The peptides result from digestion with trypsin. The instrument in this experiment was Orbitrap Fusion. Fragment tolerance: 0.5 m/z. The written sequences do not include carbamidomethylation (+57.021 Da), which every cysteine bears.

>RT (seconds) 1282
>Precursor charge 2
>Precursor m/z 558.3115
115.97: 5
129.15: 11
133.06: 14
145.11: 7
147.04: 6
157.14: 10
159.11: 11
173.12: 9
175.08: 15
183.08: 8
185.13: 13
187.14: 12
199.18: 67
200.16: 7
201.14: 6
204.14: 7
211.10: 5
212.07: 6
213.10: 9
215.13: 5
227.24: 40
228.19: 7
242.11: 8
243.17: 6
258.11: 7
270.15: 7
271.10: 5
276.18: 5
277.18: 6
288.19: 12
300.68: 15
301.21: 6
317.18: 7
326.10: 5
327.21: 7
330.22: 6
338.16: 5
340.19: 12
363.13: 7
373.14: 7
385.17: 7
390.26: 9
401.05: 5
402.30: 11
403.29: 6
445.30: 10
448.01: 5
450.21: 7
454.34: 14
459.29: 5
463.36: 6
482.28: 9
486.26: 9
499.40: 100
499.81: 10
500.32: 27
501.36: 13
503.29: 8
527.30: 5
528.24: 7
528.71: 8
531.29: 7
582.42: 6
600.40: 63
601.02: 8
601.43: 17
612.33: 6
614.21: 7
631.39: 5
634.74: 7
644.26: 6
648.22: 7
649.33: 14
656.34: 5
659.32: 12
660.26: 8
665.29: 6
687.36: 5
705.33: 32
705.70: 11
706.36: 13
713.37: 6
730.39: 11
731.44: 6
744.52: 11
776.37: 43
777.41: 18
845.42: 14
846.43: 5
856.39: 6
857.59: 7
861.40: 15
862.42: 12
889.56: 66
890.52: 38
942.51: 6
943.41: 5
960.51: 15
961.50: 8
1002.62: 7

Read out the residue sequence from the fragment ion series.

Precursor m/z = 558.3115, charge = 2+, neutral mass = 1114.608 Da.

The y series is read from the C-terminus and starts from water plus a proton (19.018):
y1 147.04: +128.02 = K/Q
y2 276.18: +129.14 = E
y3 363.13: +86.95 = S
y 648.22: +285.09 = a gap, perhaps E + R, or V + W
y 705.33: +57.11 = G
y 776.37: +71.04 = A
y 889.56: +113.19 = L/I
y 1002.62: +113.06 = L/I
Step from the final y ion to the whole peptide (MH+): 113.00 = L/I

Starting from a proton (1.007), the b series reads from the N-terminus:
b2 227.24: +226.23 = a gap, perhaps E + P, or L/I + L/I
b3 340.19: +112.95 = L/I

These singly charged ions give only part of the sequence: LLLAG(285.09 Da)SE(K/Q). Any L could be I.

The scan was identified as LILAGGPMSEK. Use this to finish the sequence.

- GPM: calculated 285.115, observed 285.09
Peptide mass: 1114.606 Da (calculated).

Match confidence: near certain
Peaks accounted for:
| m/z | ion |
|---|---|
| 147.04 | y1 +K |
| 276.18 | y2 +E |
| 363.13 | y3 +S |
| 648.22 | y6 +GPM |
| 705.33 | y7 +G |
| 776.37 | y8 +A |
| 889.56 | y9 +L |
| 445.30 | y9^2 |
| 1002.62 | y10 +I |
| 227.24 | b2 +LI |
| 340.19 | b3 +L |
| 129.15 | y1-H2O |
| 258.11 | y2-H2O |
| 687.36 | y7-H2O |
| 199.18 | a2 |
| 777.41 | y8 iso1 |
| 890.52 | y9 iso1 |